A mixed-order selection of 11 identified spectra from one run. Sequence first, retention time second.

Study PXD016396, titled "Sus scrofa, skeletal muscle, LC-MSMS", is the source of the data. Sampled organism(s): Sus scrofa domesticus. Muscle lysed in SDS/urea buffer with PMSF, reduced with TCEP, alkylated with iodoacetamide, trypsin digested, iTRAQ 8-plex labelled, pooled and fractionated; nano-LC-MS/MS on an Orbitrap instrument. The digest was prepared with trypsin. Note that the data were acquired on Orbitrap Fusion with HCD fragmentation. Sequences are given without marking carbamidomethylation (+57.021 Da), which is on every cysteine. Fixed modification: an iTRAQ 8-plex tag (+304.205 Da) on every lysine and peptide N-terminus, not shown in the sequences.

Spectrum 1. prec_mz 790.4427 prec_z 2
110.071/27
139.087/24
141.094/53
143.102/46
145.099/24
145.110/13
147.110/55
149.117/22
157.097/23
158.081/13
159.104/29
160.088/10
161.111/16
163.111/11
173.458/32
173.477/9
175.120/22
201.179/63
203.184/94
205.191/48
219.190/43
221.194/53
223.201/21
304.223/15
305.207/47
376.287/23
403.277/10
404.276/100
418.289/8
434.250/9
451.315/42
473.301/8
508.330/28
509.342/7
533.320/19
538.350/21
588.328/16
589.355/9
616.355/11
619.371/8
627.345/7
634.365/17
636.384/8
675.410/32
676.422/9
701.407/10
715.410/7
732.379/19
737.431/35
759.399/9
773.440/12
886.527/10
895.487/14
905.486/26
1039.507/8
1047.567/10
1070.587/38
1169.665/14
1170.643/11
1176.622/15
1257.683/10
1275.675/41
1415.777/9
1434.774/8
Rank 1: VETVGDHSK
Probability: 99%
Also possible: none in contention
Peaks accounted for:
404.276  b1
451.315  y1
675.410  y3
110.071  imm H
905.486  b6
376.287  a1
538.350  y2
533.320  b2
634.365  b3
1176.622  y8
616.355  b3-H2O
1047.567  y7
Elution time: 22.1 minutes

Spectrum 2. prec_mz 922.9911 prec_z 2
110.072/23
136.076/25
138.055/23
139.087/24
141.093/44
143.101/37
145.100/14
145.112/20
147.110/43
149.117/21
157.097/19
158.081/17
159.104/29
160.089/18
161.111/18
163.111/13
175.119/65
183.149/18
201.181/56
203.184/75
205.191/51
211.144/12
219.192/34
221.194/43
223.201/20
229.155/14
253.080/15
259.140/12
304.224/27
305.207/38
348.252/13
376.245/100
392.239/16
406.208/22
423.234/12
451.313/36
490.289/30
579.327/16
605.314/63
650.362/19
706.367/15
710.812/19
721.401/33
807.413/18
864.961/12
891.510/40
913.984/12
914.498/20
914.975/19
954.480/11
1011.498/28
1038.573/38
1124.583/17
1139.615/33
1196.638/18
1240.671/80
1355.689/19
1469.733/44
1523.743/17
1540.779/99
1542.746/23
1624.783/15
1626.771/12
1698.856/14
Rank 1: ANDTTFGLAAGVFTR
Probability: 99%
Also possible: none in contention
Peaks accounted for:
376.245  b1
1240.671  y12
175.119  y1
605.314  b3
1469.733  y14
891.510  y9
1038.573  y10
1139.615  y11
721.401  y7
490.289  b2
1011.498  b7
406.208  y3-NH3
1355.689  y13
650.362  y6
157.097  internal GV
807.413  b5
1124.583  b8
579.327  y5
706.367  b4
348.252  a1
259.140  y2-NH3
913.984  p-H2O++
423.234  y3
954.480  b6
Elution time: 60.9 minutes

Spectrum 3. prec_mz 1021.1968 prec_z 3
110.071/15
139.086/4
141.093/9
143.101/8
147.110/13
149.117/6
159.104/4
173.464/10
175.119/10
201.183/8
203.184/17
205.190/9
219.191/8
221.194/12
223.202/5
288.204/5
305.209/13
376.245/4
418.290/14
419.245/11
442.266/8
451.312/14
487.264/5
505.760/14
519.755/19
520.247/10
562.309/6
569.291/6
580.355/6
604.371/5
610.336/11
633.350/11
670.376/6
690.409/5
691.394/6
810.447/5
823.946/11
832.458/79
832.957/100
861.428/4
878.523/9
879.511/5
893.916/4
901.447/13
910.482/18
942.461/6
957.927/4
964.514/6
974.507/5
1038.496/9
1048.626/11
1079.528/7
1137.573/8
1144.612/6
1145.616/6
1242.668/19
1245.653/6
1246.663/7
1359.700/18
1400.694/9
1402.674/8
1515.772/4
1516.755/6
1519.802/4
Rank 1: HIDCAHVYQNENEVGLGLQEK
Probability: 99%
Also possible: none in contention
Peaks accounted for:
519.755  b6++
110.071  imm H
451.312  y1
305.209  whole tag
901.447  b5
1048.626  y7
878.523  y5
1038.496  b6
1137.573  b7
442.266  b1
670.376  b3
569.291  b7++
580.355  y2
691.394  y3-NH3
690.409  y3-H2O
957.927  b13++
1519.802  y11
Elution time: 42.7 minutes

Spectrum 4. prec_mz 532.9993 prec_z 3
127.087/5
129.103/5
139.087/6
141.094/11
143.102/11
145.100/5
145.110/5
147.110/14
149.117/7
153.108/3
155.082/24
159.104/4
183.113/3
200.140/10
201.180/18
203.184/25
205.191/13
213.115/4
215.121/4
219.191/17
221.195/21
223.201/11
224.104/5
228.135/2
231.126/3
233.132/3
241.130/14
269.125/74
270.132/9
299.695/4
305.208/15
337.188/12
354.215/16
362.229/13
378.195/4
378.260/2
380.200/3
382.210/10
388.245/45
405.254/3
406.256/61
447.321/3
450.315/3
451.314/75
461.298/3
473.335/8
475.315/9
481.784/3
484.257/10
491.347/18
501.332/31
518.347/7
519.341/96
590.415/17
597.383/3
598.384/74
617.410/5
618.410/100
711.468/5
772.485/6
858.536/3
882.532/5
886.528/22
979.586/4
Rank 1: TIVPGNIFK
Probability: 99%
Also possible: none in contention
Peaks accounted for:
618.410  b3
519.341  b2
451.314  y1
269.125  internal PGN
598.384  y2
406.256  b1
501.332  b2-H2O
155.082  internal PG
886.528  b6
491.347  a2
590.415  a3
200.140  internal NI-CO
382.210  internal PGNI
772.485  b5
711.468  y3
127.087  internal PG-CO
882.532  y5
299.695  y2++
979.586  y6
858.536  a6
481.784  y6-NH3++
228.135  internal NI
378.260  a1
Elution time: 53.6 minutes

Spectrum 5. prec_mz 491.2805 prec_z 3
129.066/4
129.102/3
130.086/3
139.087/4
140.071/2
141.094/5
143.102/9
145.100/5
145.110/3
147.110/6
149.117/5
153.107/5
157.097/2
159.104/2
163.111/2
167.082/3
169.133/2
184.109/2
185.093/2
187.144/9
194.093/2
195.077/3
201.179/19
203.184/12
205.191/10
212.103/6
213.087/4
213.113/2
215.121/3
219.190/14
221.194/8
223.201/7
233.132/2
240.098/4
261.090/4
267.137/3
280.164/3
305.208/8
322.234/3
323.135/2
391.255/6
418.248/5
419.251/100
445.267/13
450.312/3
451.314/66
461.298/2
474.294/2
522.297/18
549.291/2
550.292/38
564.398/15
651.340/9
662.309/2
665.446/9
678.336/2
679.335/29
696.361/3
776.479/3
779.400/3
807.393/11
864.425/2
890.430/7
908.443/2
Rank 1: NMEQTIK
Probability: 99%
Also possible: none in contention
Peaks accounted for:
419.251  b1
451.314  y1
550.292  b2
679.335  b3
522.297  a2
564.398  y2
807.393  b4
651.340  a3
665.446  y3
890.430  b5-H2O
391.255  a1
261.090  internal ME
779.400  a4
776.479  y4-NH3
662.309  b3-NH3
908.443  b5
Elution time: 28.4 minutes

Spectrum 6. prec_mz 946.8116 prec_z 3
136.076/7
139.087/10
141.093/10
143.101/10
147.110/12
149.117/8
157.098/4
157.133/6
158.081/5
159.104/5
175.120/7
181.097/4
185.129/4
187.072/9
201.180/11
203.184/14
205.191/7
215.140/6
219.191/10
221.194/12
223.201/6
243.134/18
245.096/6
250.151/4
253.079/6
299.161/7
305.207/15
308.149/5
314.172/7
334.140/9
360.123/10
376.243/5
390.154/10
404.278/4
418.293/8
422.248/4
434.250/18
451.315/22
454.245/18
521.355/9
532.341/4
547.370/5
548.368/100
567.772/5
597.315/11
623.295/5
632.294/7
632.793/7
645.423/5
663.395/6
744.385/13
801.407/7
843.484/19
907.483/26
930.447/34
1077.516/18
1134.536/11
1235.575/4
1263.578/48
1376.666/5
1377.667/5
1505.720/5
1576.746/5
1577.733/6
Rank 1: EYFGEFGEIEAIELPM[Oxidation]DPK
Probability: 99%
Also possible: none in contention
Peaks accounted for:
548.368  y2
1263.578  b8
930.447  b5
907.483  y5
451.315  y1
843.484  y5-CH4SO
454.245  y5++
243.134  internal EI
1077.516  b6
434.250  b1
744.385  b3
597.315  b2
1134.536  b7
360.123  internal PM[Oxidation]D
187.072  internal GE
334.140  internal FGE
136.076  imm Y
314.172  internal IEA
801.407  b4
245.096  internal PM[Oxidation]
215.140  internal EI-CO
663.395  y3
157.133  internal AI-CO
1576.746  b11
1377.667  b9 M+1
1376.666  b9
422.248  y5-CH4SO++
185.129  internal AI
Elution time: 66.0 minutes

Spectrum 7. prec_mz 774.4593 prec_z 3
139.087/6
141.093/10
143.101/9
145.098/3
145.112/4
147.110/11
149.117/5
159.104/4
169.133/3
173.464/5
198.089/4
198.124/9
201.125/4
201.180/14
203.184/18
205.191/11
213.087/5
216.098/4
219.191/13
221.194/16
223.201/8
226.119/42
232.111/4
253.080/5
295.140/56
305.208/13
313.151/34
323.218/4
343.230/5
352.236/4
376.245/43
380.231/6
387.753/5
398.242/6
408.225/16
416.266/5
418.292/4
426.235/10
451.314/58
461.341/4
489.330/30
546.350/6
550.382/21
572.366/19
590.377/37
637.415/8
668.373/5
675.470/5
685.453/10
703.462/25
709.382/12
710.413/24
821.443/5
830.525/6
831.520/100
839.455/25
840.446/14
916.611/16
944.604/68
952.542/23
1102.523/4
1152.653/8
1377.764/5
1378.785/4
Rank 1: AITIAGIPQSIIECVK
Probability: 99%
Also possible: none in contention
Peaks accounted for:
831.520  b6
944.604  b7
451.314  y1
295.140  internal PQS-H2O
376.245  b1
226.119  internal PQ
590.377  b3
313.151  internal PQS
489.330  b2
703.462  b4
839.455  y4
710.413  y3
952.542  y5
550.382  y2
572.366  b3-H2O
916.611  a7
685.453  b4-H2O
426.235  internal IPQS
198.124  internal PQ-CO
1152.653  y7
821.443  y4-H2O
1377.764  y9
675.470  a4
461.341  a2
216.098  internal QS
Elution time: 65.2 minutes

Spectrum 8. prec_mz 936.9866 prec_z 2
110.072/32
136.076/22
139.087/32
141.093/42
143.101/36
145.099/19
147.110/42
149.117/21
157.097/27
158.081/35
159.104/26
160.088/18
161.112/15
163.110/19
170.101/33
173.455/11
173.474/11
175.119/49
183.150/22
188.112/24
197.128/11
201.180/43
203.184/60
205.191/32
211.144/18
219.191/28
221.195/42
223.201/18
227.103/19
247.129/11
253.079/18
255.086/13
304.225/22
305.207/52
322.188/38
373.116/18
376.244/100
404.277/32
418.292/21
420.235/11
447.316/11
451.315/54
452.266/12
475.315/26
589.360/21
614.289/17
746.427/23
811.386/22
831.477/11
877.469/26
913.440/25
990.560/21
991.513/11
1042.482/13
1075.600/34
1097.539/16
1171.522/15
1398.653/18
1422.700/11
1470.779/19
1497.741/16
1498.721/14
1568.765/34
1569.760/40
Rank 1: AVNLEEGIEYEFR
Probability: 99%
Also possible: none in contention
Peaks accounted for:
376.244  b1
175.119  y1
322.188  y2
475.315  b2
913.440  y7
136.076  imm Y
589.360  b3
1398.653  y11
614.289  y4
1497.741  y12
1171.522  y9
1042.482  y8
831.477  b5
447.316  a2
Elution time: 63.7 minutes

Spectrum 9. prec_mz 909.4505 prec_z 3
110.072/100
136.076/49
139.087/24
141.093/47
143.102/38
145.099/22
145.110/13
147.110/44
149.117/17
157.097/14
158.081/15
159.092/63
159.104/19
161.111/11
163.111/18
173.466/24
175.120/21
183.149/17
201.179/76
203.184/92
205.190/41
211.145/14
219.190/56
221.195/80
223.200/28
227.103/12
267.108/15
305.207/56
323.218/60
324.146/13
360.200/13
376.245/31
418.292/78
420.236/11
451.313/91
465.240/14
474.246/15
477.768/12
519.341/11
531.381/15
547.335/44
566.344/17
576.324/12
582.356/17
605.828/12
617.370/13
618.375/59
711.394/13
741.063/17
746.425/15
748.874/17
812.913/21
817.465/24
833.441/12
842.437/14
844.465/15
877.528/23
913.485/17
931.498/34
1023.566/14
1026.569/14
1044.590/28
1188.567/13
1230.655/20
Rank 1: LEAPESIWHEQMEMEMK
Probability: 99%
Also possible: none in contention
Peaks accounted for:
110.072  imm H
451.313  y1
418.292  b1
159.092  imm W
618.375  b3
547.335  b2
931.498  b6
1044.590  b7
812.913  b11++
1230.655  b8
913.485  b6-H2O
748.874  b10++
582.356  y2
844.465  b5
842.437  y4
1026.569  b7-H2O
711.394  y3
519.341  a2
Elution time: 62.2 minutes

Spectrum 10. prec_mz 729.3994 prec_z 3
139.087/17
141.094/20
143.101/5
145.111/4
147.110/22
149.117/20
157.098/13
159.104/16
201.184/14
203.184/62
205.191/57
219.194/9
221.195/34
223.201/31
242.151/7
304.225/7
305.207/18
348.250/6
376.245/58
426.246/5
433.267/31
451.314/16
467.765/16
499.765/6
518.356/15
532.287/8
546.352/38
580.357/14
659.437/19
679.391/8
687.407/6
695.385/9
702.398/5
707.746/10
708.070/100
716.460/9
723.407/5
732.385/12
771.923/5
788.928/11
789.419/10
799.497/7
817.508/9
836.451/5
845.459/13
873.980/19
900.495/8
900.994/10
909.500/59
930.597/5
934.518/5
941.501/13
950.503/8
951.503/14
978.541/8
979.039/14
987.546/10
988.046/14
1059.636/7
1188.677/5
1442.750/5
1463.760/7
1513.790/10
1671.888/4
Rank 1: AGLLGTLEEM[Oxidation]RDEK
Probability: 99%
Also possible: none in contention
Peaks accounted for:
708.070  p-CH4SO+++
376.245  b1
546.352  b3
433.267  b2
659.437  b4
467.765  y5-CH4SO++
451.314  y1
518.356  a3
580.357  y2
695.385  y3
817.508  b6
716.460  b5
1463.760  y10-CH4SO
1059.636  b8
799.497  b6-H2O
348.250  a1
499.765  y5++
1188.677  b9
426.246  y4++
934.518  y5-CH4SO
723.407  p-H2O+++
930.597  b7
1671.888  b13-CH4SO
Elution time: 51.0 minutes

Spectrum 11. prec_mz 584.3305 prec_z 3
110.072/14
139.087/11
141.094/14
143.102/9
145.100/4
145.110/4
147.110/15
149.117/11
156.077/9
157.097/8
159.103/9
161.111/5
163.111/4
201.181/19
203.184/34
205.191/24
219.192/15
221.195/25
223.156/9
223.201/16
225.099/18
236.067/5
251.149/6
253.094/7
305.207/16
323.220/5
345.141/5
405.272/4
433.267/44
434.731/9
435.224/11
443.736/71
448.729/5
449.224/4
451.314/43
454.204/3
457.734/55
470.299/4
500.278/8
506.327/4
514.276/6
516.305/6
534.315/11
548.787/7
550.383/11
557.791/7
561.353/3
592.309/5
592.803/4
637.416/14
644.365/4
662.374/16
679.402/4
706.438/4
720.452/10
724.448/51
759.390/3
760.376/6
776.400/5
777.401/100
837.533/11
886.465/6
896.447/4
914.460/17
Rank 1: QTQDHISSVK
Probability: 99%
Also possible: none in contention
Peaks accounted for:
777.401  b4
457.734  b5++
724.448  y4
433.267  b1
451.314  y1
225.099  internal DH-CO
914.460  b5
662.374  b3
110.072  imm H
637.416  y3
534.315  b2
837.533  y5
550.383  y2
223.156  internal HI-CO
253.094  internal DH
548.787  b7-H2O++
557.791  b7++
886.465  a5
760.376  b4-NH3
516.305  b2-H2O
251.149  internal HI
514.276  b6++
345.141  internal TQD
448.729  b5-H2O++
449.224  b5-NH3++
405.272  a1
896.447  b5-H2O
506.327  a2
706.438  y4-H2O
644.365  b3-H2O
759.390  b4-H2O
Elution time: 20.9 minutes